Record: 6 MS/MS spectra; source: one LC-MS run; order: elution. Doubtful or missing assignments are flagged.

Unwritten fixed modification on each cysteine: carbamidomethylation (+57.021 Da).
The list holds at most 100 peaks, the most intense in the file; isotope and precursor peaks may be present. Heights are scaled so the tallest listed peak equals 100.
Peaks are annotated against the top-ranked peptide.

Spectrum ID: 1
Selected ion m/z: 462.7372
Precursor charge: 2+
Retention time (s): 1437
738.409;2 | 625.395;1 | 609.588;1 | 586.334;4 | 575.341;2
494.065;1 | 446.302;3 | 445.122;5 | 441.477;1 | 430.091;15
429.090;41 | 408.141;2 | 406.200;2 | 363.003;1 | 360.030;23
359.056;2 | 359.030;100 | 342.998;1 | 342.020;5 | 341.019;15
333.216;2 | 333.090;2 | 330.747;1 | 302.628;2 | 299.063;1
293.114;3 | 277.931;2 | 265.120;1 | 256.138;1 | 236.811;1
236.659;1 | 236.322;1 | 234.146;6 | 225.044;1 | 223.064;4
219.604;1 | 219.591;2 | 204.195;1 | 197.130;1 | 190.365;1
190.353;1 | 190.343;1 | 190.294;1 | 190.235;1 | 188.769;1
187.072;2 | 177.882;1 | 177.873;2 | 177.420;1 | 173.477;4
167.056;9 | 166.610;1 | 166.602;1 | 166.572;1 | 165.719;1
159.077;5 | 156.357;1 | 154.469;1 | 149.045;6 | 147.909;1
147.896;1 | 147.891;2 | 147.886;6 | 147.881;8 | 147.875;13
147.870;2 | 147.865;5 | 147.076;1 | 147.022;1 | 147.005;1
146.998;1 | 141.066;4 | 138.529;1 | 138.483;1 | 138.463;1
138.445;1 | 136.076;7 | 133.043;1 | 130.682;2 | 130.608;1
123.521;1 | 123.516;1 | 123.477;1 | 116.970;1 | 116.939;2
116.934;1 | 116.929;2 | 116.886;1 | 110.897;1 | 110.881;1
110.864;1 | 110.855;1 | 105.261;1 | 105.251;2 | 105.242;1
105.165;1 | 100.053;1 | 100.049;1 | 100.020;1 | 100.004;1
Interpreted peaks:
234.15	y2 +SK
333.22	y3 +V
446.30	y4 +I
575.34	y5 +E
738.41	y6 +Y
187.07	b2 +AD
159.08	a2
136.08	Y immonium
Candidate: ADYEIVSK
Est. probability: 0.90
Mods: none
Formula: C41H65N9O15
Calculated monoisotopic mass: 923.4600 Da
Matched intensity: 8%

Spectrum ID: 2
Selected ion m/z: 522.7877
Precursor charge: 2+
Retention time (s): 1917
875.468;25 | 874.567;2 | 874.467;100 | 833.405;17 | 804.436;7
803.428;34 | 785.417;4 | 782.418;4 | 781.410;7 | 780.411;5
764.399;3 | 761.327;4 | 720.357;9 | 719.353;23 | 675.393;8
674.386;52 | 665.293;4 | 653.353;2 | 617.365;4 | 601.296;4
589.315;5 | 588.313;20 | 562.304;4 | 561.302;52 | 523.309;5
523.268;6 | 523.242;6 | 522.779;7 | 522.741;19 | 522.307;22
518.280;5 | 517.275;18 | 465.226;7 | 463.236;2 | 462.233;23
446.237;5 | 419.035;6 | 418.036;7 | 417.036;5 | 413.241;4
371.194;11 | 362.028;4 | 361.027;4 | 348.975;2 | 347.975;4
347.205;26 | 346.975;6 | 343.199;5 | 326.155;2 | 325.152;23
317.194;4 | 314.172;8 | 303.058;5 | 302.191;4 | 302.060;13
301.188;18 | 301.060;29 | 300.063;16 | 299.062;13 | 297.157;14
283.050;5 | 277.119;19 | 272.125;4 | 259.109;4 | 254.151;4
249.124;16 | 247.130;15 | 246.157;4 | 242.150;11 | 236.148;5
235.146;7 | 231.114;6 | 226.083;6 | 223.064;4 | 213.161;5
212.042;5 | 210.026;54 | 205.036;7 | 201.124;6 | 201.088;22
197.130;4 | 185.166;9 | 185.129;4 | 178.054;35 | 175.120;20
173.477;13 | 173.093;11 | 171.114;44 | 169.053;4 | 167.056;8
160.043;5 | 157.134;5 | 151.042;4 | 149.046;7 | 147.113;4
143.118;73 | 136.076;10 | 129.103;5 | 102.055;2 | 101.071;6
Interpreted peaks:
175.12	y1 +R
246.16	y2 +A
347.21	y3 +T
462.23	y4 +D
561.30	y5 +V
674.39	y6 +I
803.43	y7 +E
874.47	y8 +A
171.11	b2 +AV
242.15	b3 +A
371.19	b4 +E
785.42	y7-H2O
781.41	b8-H2O
143.12	a2
343.20	a4
173.09	int TA
185.17	int IV-CO
201.09	int AE
213.16	int IV
314.17	int AEI
413.24	int VAEI
102.06	E immonium
463.24	y4 iso1
562.30	y5 iso1
675.39	y6 iso1
782.42	b8-H2O iso1
804.44	y7 iso1
875.47	y8 iso1
Candidate: AVAEIVDTAR
Est. probability: 0.99
Mods: none
Formula: C44H77N13O16
Calculated monoisotopic mass: 1043.5611 Da
Matched intensity: 46%

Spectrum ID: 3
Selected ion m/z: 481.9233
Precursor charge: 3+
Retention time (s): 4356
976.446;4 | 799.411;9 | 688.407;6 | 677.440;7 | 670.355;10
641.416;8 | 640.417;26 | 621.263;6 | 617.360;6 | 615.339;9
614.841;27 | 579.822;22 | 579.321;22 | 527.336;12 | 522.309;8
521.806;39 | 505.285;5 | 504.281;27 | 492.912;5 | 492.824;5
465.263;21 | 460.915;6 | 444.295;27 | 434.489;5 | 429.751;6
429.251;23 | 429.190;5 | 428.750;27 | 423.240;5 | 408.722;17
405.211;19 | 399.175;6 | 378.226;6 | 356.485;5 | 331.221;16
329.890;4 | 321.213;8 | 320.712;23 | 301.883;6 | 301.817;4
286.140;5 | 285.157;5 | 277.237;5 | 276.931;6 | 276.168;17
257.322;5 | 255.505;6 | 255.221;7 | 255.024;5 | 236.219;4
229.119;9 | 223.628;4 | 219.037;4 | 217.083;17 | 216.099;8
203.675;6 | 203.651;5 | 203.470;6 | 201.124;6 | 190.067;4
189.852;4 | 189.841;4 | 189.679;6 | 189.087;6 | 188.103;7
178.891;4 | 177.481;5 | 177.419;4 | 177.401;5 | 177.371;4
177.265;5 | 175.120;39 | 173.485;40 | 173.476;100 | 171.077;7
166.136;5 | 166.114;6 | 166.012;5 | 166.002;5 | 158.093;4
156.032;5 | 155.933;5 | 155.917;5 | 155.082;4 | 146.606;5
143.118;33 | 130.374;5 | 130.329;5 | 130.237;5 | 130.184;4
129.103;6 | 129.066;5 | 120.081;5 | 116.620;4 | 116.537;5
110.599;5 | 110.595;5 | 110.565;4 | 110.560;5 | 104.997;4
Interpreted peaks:
175.12	y1 +R
331.22	y2 +R
166.11	y2^2
223.63	y3^2 +D
408.72	y7^2
465.26	y8^2 +L
521.81	y9^2 +L
579.32	y10^2 +D
614.84	y11^2 +A
216.10	b2 +NT
158.09	y1-NH3
799.41	y7-NH3
188.10	a2
522.31	y9^2 iso1
579.82	y10^2 iso1
615.34	y11^2 iso1
Candidate: NTADLLGIAEDRR
Est. probability: 0.99
Mods: none
Formula: C59H102N20O22
Calculated monoisotopic mass: 1442.7478 Da
Matched intensity: 25%

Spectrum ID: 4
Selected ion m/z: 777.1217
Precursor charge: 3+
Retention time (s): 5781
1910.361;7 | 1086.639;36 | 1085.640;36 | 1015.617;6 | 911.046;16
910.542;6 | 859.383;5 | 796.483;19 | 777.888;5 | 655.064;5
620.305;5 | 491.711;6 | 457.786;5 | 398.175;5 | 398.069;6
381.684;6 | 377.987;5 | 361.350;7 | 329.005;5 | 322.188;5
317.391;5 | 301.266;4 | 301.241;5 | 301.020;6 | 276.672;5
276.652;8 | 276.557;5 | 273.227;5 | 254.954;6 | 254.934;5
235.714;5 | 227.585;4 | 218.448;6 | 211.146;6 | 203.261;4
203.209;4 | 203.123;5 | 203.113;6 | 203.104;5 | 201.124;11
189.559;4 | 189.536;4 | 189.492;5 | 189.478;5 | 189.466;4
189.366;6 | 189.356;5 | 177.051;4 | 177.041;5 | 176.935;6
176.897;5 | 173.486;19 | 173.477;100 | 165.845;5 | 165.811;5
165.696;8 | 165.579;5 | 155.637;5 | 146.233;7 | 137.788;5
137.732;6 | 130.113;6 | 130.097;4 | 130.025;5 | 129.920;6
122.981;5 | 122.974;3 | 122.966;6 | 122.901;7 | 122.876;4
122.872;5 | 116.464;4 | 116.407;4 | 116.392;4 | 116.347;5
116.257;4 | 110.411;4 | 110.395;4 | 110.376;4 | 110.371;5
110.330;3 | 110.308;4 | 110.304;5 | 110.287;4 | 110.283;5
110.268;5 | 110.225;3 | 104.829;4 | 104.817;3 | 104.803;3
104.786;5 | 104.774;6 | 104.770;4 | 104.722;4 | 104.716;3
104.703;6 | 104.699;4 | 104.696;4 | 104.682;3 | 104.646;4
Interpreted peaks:
796.48	y15^2
910.54	y17^2 +VE
1015.62	y19^2 +PL
201.12	a2
Candidate: DIAPLVEPIAAETRPVVVVVNK
Est. probability: 0.60

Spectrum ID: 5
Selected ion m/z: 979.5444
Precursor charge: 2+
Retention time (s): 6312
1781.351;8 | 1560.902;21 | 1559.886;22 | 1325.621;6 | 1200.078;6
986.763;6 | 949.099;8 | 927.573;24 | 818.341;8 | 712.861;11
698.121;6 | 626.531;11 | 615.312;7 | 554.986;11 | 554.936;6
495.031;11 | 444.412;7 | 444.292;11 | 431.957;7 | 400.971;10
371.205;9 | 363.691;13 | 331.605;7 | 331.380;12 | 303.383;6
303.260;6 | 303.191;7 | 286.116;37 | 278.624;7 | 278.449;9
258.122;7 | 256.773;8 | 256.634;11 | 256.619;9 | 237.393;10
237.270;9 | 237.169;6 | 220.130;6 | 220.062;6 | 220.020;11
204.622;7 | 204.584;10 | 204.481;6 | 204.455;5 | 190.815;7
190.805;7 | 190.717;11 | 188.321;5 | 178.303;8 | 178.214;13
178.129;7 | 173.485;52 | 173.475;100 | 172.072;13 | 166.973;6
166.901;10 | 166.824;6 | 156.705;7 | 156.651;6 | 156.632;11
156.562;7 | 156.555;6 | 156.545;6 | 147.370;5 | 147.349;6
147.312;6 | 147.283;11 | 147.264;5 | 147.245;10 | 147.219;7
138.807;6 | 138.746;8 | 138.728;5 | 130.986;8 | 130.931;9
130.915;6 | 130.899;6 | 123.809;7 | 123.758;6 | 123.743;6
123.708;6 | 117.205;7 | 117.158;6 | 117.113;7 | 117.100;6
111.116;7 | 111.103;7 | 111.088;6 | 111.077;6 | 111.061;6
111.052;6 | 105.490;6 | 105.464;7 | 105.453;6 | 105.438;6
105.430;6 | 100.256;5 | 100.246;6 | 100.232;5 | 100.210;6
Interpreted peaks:
927.57	y9
1559.89	y15
172.07	b2 +GN
286.12	b3 +N
258.12	a3
1560.90	y15 iso1
Candidate: GNNIPATYSLPVGAIIMVK
Est. probability: 0.60

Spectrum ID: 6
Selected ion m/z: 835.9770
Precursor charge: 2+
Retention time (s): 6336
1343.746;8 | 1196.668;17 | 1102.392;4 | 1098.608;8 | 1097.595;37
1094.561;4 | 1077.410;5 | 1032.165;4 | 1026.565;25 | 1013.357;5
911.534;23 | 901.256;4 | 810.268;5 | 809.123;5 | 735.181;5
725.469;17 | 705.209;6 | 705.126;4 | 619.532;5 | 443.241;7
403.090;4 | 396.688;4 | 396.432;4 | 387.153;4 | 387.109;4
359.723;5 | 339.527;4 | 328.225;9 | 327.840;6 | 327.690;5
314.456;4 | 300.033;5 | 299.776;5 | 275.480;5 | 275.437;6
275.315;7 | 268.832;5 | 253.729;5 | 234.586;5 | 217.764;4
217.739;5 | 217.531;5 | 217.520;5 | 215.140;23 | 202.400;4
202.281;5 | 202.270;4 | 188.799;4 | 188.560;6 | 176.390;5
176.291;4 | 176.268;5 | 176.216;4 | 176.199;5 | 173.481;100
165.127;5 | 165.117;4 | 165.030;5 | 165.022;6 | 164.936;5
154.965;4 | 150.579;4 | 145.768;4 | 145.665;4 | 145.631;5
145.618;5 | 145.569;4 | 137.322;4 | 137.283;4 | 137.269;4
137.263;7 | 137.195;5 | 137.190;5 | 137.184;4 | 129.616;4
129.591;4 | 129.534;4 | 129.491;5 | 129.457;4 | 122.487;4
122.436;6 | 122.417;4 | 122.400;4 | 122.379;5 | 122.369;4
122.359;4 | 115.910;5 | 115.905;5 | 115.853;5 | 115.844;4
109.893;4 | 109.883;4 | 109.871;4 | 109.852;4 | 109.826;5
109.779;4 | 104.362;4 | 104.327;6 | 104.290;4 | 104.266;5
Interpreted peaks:
725.47	y7
911.53	y9 +GE
1026.57	y10 +D
1097.60	y11 +A
1196.67	y12 +V
1343.75	y13 +F
215.14	b2 +TL
328.23	b3 +L
Candidate: TLLFVADGEPVAALVR
Est. probability: 0.90
Mods: none
Formula: C77H127N19O22
Calculated monoisotopic mass: 1669.9403 Da
Matched intensity: 23%

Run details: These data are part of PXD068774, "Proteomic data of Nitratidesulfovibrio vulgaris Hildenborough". The sample originates from Nitratidesulfovibrio vulgaris str. Hildenborough. The study examines how the sulfonamide antibiotic sulfamethoxazole (SMX) affects the physiology and proteome of the sulfate-reducing bacterium Nitratidesulfovibrio vulgaris Hildenborough, which transforms SMX anaerobically. Triplicate cultures grown on hydrogen plus acetate with sulfate, with or without 100 µM SMX, and SMX cultures grown with lactate and sulfate were harvested in stationary phase for label-free shotgun proteomics. Sample details: strain: Hildenborough DSM 644; material: whole cell pellet; treatment: no sulfamethoxazole; dose: 0 µM; medium: hydrogen, acetate, sulfate; time: day 31, late stationary phase; extract: tryptic digest of crude extract. Protein cleavage by trypsin. Acquisition: HCD on Orbitrap Fusion.